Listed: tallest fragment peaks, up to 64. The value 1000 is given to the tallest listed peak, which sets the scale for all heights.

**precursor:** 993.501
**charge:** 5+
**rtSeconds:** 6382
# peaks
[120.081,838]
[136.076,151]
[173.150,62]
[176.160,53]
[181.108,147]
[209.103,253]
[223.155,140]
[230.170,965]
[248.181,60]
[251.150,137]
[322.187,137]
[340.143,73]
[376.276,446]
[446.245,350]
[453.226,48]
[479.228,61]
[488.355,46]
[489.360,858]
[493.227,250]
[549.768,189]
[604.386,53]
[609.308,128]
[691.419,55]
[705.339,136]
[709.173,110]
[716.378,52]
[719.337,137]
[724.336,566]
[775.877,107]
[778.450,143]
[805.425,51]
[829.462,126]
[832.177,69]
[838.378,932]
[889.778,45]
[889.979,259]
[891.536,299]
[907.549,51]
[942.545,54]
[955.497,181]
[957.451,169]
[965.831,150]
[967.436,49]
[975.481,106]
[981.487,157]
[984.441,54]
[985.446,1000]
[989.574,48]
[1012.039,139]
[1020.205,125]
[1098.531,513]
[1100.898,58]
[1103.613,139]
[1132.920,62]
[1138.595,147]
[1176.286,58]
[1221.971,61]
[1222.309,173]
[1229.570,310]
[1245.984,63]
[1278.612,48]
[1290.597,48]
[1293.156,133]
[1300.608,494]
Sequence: (tmt)-TDYDNFLMAHLINEK(tmt)DGETFQLMGLYGREPDLSSDIK(tmt) (90%)
Modifications: a TMT 6/10/11-plex tag on the N-terminus, a TMT 6/10/11-plex tag on K15 and a TMT 6/10/11-plex tag on K37
Chemical formula: C212[13C]12H347N50[15N]3O69S2
Calculated monoisotopic mass: 4962.5028 Da
Bond coverage: 22 of 36
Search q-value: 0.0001
Order taken from the database: T1-D2, N13-D16, G17-Q21, G24-E29, P30-D31
Peak identities: b6 (985.446), cleaved tag (230.170), b5 (838.378), y2 (489.360), immonium F (120.081), b4 (724.336), b7 (1098.531), b9 (1300.608), y1 (376.276), b2 (446.245), b8 (1229.570), y6 (891.536), y14++ (889.979), int AH (209.103), y15++ (955.497), y28+++ 13C (1222.309), a6 (957.451), immonium Y (136.076), y26+++ (1138.595), int AH-CO (181.108), y5 (778.450), int HL-CO (223.155), y16++ (1012.039), y8 (1103.613), b10++ (719.337), int AHL (322.187), int HL (251.150), y21++ (1293.156), b3 (609.308), b11++ (775.877), int MAH (340.143), y28+++ (1221.971), y25+++ (1100.898), y27+++ (1176.286), y4 (691.419), y3 (604.386), int NEK(tmt)D (716.378), b6-H2O (967.436), int LMAH (453.226)

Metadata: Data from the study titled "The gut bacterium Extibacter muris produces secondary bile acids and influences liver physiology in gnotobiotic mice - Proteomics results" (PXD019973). The material is from Mus musculus. Sample conditions: material: liver. The enzyme used for digestion was trypsin. Spectra from Q Exactive HF.